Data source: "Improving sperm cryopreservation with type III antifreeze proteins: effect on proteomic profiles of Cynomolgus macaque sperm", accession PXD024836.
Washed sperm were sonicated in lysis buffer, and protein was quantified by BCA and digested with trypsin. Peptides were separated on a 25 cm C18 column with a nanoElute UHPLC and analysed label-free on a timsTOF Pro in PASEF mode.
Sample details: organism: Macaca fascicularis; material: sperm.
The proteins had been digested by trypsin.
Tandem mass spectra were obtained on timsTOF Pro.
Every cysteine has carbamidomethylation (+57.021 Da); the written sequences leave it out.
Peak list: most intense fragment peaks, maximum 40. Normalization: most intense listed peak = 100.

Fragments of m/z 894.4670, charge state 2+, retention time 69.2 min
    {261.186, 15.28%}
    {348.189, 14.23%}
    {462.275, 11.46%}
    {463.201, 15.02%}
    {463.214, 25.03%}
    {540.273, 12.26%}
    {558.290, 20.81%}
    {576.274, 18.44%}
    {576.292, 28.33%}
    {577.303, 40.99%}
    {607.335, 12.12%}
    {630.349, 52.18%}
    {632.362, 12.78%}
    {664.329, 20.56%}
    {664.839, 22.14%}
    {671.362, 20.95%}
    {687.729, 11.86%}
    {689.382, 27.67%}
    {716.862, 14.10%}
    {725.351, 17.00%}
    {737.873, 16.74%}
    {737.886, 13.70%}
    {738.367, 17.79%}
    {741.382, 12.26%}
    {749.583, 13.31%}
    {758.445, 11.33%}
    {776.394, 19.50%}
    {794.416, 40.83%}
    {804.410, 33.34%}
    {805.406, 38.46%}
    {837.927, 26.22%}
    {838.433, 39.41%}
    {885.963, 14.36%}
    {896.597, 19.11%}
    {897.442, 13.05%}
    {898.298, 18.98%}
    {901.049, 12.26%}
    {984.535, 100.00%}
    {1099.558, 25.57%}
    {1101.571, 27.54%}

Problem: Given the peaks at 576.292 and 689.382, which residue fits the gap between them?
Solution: Here the gap is 113.090, a match for leucine or isoleucine (L/I) with its residue mass of 113.084.

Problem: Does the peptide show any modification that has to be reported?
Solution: No, none.

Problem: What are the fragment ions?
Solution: 630.349: y5; 758.445: y6 +K; 984.535: y8 +PE; 1099.558: y9 +D; 664.329: y11 2+ +DI; 737.873: y12 2+ +F; 794.416: y13 2+ +L; 837.927: y14 2+ +S; 576.292: b5; 689.382: b6 +I; 804.410: b7 +D; 558.290: b5-H2O; 671.362: b6-H2O; 885.963: precursor-NH3 2+; 348.189: int(SLF); 463.214: int(SLFD); 725.351: int(PEKPSW); 838.433: y14 2+ 13C

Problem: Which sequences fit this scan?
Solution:
1. LSLFDIDPEKPSWLK 99%

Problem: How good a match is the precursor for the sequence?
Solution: theoretical_mz=894.4825; error=-17.4 ppm.

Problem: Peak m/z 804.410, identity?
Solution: m/z 804.410 is b7: the first 7 residues (LSLFDID), charge 1+.

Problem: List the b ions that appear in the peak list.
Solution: b5, b6 and b7.